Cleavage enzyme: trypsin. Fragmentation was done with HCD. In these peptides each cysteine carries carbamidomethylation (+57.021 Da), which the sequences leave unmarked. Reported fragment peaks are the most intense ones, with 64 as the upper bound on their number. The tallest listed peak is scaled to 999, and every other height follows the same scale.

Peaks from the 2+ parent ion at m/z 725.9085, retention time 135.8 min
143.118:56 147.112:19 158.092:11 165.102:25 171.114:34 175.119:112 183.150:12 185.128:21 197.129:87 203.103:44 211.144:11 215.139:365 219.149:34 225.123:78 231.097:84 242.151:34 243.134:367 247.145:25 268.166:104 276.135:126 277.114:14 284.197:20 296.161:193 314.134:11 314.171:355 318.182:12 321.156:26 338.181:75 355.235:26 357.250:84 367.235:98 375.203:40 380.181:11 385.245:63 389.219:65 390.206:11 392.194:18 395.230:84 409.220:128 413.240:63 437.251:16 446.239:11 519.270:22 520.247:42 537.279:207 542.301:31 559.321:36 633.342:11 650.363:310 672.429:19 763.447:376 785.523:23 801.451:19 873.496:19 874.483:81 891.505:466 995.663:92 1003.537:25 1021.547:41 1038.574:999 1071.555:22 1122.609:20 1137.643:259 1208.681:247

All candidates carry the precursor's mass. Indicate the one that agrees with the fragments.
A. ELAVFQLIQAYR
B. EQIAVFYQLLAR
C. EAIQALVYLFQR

The peptide is ELAVFQLIQAYR (A). Count of matched b and y ions: 14 for A, 2 for B and 4 for C.

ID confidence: 0.99
Labelled peaks: 143.118 is int. AV-CO | 158.092 is y1-NH3+ | 171.114 is int. AV | 175.119 is y1+ | 185.128 is int. LA | 215.139 is a2+ | 219.149 is int. VF-CO | 225.123 is b2-H2O+ | 242.151 is int. QL | 243.134 is b2+ | 247.145 is int. VF | 276.135 is int. FQ | 284.197 is int. LAV | 296.161 is b3-H2O+ | 314.171 is b3+ | 318.182 is int. AVF | 321.156 is y2-NH3+ | 338.181 is y2+ | 355.235 is int. QLI | 375.203 is int. VFQ | 385.245 is a4+ | 389.219 is int. FQL | 392.194 is y3-NH3+ | 395.230 is b4-H2O+ | 409.220 is y3+ | 413.240 is b4+ | 446.239 is int. AVFQ | 519.270 is y4-H2O+ | 520.247 is y4-NH3+ | 537.279 is y4+ | 542.301 is b5-H2O+ | 633.342 is y5-NH3+ | 650.363 is y5+ | 763.447 is y6+ | 801.451 is b7+ | 874.483 is y7-NH3+ | 891.505 is y7+ | 1021.547 is y8-NH3+ | 1038.574 is y8+ | 1137.643 is y9+ | 1208.681 is y10+